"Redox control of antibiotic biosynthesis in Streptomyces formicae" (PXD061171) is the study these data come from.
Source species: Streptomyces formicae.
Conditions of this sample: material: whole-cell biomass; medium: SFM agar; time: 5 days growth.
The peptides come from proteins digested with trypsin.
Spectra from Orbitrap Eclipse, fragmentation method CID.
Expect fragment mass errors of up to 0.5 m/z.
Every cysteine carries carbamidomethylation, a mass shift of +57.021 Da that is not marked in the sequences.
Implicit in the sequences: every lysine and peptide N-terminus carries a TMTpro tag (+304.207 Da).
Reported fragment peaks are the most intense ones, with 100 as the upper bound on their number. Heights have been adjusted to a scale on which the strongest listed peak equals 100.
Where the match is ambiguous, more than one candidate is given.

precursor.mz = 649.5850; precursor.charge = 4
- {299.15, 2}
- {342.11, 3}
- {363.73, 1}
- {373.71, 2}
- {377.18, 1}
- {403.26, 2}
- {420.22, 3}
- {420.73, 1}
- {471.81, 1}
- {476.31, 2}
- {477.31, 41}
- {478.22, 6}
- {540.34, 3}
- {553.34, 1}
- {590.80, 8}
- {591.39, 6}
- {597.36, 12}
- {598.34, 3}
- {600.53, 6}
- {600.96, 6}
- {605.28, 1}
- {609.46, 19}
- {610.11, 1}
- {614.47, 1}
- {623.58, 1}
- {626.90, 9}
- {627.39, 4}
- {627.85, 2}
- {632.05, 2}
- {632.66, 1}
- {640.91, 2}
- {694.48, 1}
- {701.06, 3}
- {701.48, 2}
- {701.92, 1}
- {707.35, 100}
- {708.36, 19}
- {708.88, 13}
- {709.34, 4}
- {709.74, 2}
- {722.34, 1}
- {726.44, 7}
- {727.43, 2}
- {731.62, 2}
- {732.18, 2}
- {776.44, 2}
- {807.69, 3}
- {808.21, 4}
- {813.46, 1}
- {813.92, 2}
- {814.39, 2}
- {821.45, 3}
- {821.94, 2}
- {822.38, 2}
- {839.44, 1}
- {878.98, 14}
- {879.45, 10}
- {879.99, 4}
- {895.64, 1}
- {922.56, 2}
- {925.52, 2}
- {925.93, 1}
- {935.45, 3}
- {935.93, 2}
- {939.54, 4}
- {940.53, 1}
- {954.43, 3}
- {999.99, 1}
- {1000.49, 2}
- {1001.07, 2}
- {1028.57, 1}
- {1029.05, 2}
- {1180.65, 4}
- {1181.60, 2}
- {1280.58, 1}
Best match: GDLRPVYFYPEDLEGHVER
Confidence: 0.99
Elemental formula: C112[13C]7H176N28[15N]2O35; Theoretical neutral mass: 2594.3090 Da; Precursor error: +0.7 ppm; Matched intensity: 58%; Bonds covered: 9 of 18; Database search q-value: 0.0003; Taxon: Streptomyces formicae; Order taken from the database: G1-D2, L3-F8, P10-E11, V17-R19
Peak identities:
ion	m/z
y3	403.26
y4	540.34
y5	597.36
y6	726.44
y8	954.43
y10	1180.65
y10^2+	590.80
y17^3+	707.35
b2	477.31
b8^2+	626.90
b9^2+	708.88
b12^2+	878.98
b13^2+	935.45
b2 13C	478.22
y5 13C	598.34
y6 13C	727.43
y10 13C	1181.60